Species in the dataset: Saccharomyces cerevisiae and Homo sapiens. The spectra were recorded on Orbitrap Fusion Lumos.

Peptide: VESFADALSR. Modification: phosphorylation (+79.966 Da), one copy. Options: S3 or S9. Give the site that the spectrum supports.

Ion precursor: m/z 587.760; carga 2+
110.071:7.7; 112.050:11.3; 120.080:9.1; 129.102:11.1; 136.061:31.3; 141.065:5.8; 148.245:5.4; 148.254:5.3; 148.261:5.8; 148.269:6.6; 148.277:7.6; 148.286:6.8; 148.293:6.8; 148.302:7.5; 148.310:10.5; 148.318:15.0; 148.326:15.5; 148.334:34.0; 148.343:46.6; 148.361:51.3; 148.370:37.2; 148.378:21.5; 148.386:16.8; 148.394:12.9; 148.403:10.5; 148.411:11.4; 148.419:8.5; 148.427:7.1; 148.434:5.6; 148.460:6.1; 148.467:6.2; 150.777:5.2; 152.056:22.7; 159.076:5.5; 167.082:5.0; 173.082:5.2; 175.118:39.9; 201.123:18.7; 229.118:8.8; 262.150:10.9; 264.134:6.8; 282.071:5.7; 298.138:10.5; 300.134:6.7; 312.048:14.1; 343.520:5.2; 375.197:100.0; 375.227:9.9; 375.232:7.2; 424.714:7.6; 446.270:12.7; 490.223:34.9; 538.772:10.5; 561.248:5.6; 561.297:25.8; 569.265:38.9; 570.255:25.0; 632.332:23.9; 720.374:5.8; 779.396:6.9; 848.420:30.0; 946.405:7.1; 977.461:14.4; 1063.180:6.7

The modification is located at S3, i.e. VES[+79.9663]FADALSR. There is a fit between y4+ at 446.270, y5+ at 561.297 and y6+ at 632.332 and S3, and none between y4+ at 446.270, y5+ at 561.297 and y6+ at 632.332 and S9.

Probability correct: 99%
Interpreted peaks: 175.118 [y1+]; 262.150 [y2+]; 375.232 [y3+]; 446.270 [y4+]; 561.297 [y5+]; 632.332 [y6+]; 779.396 [y7+]; 946.405 [y8+]; 229.118 [b2+]; 848.420 [y8-H3PO4+]; 424.714 [y8-H3PO4++]; 977.461 [y9-H3PO4+]; 298.138 [b3-H3PO4+]; 201.123 [a2+]; 538.772 [prec-H3PO4++]; 120.080 [immonium F]